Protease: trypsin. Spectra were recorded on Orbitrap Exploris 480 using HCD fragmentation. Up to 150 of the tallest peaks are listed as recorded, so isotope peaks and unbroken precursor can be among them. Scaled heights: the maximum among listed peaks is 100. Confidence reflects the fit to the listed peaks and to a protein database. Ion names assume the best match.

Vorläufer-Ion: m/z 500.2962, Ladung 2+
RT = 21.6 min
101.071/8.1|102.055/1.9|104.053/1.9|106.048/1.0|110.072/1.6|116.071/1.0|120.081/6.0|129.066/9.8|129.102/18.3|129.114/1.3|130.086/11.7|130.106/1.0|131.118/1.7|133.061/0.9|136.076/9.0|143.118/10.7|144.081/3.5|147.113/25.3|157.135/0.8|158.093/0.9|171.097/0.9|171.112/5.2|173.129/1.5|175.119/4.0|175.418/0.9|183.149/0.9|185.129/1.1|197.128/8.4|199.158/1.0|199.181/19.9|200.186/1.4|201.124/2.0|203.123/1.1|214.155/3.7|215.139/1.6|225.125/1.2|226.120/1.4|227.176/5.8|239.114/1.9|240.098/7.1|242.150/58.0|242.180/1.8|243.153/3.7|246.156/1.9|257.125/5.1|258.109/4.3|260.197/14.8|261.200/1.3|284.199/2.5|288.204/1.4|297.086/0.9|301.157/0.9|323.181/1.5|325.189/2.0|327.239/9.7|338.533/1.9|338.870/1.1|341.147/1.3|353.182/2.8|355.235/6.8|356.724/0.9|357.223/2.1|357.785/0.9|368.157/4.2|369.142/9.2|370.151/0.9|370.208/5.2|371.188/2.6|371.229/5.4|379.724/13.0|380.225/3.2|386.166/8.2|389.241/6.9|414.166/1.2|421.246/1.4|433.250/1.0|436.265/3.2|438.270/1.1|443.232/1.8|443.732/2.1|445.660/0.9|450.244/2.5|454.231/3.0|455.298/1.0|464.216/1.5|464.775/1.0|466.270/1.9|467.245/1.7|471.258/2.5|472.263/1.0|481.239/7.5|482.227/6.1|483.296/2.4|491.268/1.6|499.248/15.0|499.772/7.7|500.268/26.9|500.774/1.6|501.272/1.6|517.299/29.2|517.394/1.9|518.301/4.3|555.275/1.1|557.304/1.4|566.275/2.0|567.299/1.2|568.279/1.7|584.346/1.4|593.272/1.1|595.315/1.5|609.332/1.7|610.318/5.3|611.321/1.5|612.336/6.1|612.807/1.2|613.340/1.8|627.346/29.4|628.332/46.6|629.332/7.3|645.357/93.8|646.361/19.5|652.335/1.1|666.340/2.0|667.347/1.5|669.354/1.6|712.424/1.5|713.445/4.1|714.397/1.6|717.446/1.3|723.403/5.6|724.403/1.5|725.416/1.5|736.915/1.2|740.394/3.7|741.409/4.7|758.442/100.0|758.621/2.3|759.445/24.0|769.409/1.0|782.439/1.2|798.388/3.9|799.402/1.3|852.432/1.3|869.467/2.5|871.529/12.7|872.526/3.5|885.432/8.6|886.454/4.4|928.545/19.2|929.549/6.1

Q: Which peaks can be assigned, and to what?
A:
758.442	y6
645.357	y5
242.150	b3
628.332	y5-NH3
627.346	y5-H2O
517.299	y4
147.113	y1
759.445	y6 M+1
199.181	internal-LI-CO
646.361	y5 M+1
928.545	y8
129.102	y1-H2O
499.248	internal-IQQE
260.197	y2
379.724	y6^2
871.529	y7
130.086	y1-NH3
143.118	internal-GL-CO
129.066	b2
327.239	a4
386.166	internal-QQE
101.071	a2
629.332	y5-NH3 M+1
240.098	internal-QE-H2O
389.241	y3
355.235	b4
929.549	y8 M+1
227.176	internal-LI
371.229	y3-H2O
171.112	internal-GL
370.208	internal-IQQ
257.125	internal-QQ
741.409	y6-NH3
518.301	y4 M+1
258.109	internal-QE
368.157	internal-QQE-H2O
243.153	b3 M+1
214.155	a3
740.394	b7
872.526	y7 M+1
436.265	y7^2
380.225	y6^2 M+1
284.199	internal-GLI
483.296	b5
102.055	imm(E)
466.270	b5-NH3
323.181	y5^2
200.186	internal-LI-CO M+1
261.200	y2 M+1
130.106	y1-H2O M+1
464.775	y8^2
455.298	a5

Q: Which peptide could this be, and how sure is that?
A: AGLIQQEIK
Match confidence: high
Could also be: none

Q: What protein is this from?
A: Phenylalanine--tRNA ligase beta subunit (pheT, F0R9Z1, Cellulophaga lytica), residues 189 to 197.